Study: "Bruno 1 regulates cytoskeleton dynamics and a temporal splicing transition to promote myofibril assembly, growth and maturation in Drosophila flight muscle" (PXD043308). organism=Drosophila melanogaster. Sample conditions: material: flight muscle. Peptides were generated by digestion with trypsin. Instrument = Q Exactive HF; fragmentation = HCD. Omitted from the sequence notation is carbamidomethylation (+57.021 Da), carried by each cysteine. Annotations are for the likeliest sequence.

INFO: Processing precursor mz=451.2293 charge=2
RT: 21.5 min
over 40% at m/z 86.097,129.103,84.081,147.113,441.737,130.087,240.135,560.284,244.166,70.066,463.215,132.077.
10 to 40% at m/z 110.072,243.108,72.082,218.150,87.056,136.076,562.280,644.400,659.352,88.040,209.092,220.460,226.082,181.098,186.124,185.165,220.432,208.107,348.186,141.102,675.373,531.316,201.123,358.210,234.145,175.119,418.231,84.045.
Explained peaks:
- 147.11: y1 +K
- 244.17: y2 +P
- 358.21: y3 +N
- 560.28: y5 +AM
- 659.35: y6 +V
- 243.11: b2 +NQ
- 129.10: y1-H2O
- 130.09: y1-NH3
- 226.08: b2-NH3
- 87.06: a1
- 70.07: Imm-P
- 72.08: Imm-V
- 84.05: Imm-Q-NH3
- 84.08: Imm-K-NH3
Matches:
1) NQVAMNPK, 90%
Mods: none; Explained intensity: 43%; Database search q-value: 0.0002; Source protein: Heat shock protein 68 (Hsp68, O97125); Protein's organism: Drosophila melanogaster; Precursor neutral mass: 900.444 Da; Residues the ladder does not order: N1-Q2, A4-M5